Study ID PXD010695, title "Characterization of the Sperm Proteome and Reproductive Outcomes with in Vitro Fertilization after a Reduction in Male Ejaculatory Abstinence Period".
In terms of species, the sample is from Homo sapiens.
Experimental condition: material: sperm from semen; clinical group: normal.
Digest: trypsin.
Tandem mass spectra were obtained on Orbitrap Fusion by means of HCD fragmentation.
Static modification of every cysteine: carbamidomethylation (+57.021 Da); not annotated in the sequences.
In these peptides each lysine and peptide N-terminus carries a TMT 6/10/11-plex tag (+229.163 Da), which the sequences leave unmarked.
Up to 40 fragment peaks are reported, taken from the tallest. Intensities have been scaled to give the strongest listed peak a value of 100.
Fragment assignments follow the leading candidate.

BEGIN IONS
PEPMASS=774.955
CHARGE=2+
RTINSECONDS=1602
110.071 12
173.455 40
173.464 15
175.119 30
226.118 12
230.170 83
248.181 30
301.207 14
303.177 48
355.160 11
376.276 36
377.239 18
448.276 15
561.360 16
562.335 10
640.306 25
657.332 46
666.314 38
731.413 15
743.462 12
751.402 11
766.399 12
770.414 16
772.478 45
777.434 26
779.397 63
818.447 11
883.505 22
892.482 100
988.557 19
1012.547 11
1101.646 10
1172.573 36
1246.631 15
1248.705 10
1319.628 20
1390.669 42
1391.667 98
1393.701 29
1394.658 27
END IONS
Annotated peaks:
230.170 → whole tag
301.207 → b_1+
376.276 → y_1+
448.276 → b_2+
561.360 → b_3+
562.335 → y_3+
772.478 → y_5+
777.434 → b_5+
883.505 → y_6-H2O+
988.557 → y_7+
1248.705 → y_9+
Sequences that fit:
* AFLSEPIGEK - 99%
Molecular formula: C66[13C]8H119N13[15N]2O20
Theoretical neutral mass: 1547.8965 Da
Explained intensity: 26%
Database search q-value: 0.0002
Protein match: Barrier-to-autointegration factor-like protein (BANF2, Q9H503)
Position in protein: 10-19
Measured neutral mass: 1547.895 Da
Order not fixed by the main ion series: S4-E5, P6-I7, G8-E9